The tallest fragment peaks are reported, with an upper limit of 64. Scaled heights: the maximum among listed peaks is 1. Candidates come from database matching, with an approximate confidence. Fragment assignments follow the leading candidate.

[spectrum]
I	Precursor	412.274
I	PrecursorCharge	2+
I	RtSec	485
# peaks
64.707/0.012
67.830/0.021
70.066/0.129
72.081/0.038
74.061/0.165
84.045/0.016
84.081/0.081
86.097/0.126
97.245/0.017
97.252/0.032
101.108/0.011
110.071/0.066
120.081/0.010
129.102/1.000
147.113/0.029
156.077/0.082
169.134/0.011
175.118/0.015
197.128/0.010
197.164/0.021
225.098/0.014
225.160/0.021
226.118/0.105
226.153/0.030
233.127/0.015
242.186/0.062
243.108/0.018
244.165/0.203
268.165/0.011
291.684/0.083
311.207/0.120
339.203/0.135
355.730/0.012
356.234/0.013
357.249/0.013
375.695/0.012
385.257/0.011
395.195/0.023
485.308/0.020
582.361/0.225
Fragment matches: 147.113 y1, 244.165 y2, 485.308 y4, 582.361 y5, 291.684 y5^2, 242.186 b2, 129.102 y1-18, 226.153 y2-18, 225.160 b2-17, 101.108 a1, 339.203 internal-PIQ, 70.066 immonium P, 84.045 immonium Q-17, 84.081 immonium K-17, 86.097 immonium L/I
Call: KIPIQPK (0.95)
Formula: C39H70N10O9
Monoisotopic mass: 822.5327 Da
Bond coverage: 4 of 6
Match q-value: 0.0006
Source protein: Uncharacterized protein (GEV33_013068, A0A8J6H8E9)
Observed mass: 822.533 Da

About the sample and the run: The sample: material: dried whole insect powder. Cleaved with trypsin. Instrument of acquisition: Q Exactive HF.